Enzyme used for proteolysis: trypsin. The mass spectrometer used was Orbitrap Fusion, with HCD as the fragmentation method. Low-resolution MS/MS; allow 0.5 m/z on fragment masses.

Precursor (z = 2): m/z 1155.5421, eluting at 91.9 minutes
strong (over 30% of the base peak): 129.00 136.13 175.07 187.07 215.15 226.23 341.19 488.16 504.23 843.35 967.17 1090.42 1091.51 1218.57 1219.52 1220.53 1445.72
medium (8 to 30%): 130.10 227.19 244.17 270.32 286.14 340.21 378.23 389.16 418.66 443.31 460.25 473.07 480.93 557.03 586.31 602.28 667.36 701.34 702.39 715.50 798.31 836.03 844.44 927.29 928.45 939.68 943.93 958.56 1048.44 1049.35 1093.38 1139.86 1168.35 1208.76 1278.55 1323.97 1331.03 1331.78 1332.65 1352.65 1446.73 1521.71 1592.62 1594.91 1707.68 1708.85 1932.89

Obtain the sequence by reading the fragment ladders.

Precursor m/z 1155.5421, charge 2+, neutral mass 2309.070 Da.

From a start of water plus a proton (19.018), the y ions read from the C-terminal end:
y1 175.07: +156.05 = R
y 504.23: +329.16 = a gap of unknown composition
y 667.36: +163.13 = Y
y 798.31: +130.95 = M
y 927.29: +128.98 = E
y 1090.42: +163.13 = Y
y 1218.57: +128.15 = K/Q
y 1331.78: +113.21 = L/I
y 1445.72: +113.94 = N
y 1592.62: +146.90 = F
y 1707.68: +115.06 = D
y 1932.89: +225.21 = perhaps K/Q + P (order unknown)
What remains between the final y ion and the whole peptide (MH+)? 377.19 = a gap of unknown composition

The b ions, taken from the N-terminus, build up from a proton (1.007):
b2 215.15: +214.14 = perhaps D + V, or L/I + T (order unknown)
b3 378.23: +163.08 = Y

Reading, N- to C-terminus: <gap 214.14>Y<gap 225.21>DFNL(K/Q)YEMY<gap 329.16>R (unresolved stretches are given as masses). L stands for leucine or isoleucine, which have the same mass.

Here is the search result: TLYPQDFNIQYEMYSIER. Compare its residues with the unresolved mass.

TL weighs 214.132, for the gap of 214.14.
PQ weighs 225.111, for the gap of 225.21.
SIE weighs 329.159, for the gap of 329.16.
Whole peptide: calculated 2309.067 Da, measured 2309.070.

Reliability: confident, 99%
Fragment ions: 967.17 (y(15)(2+)) | 1218.57 (y(9)) | 1219.52 (y(9)+i) | 136.13 (imm. Y) | 215.15 (b(2)) | 1090.42 (y(8)) | 175.07 (y(1)) | 1445.72 (y(11)) | 504.23 (y(4)) | 187.07 (a(2)) | 927.29 (y(7)) | 1446.73 (y(11)+i) | 1048.44 (y(16)(2+)) | 798.31 (y(6)) | 1332.65 (y(10)+i) | 1331.78 (y(10)) | 667.36 (y(5)) | 286.14 (y(2)-H2O) | 1592.62 (y(12)) | 701.34 (b(6)-NH3) | 586.31 (b(5)-NH3) | 1707.68 (y(13)) | 1708.85 (y(13)+i) | 378.23 (b(3)) | 1932.89 (y(15))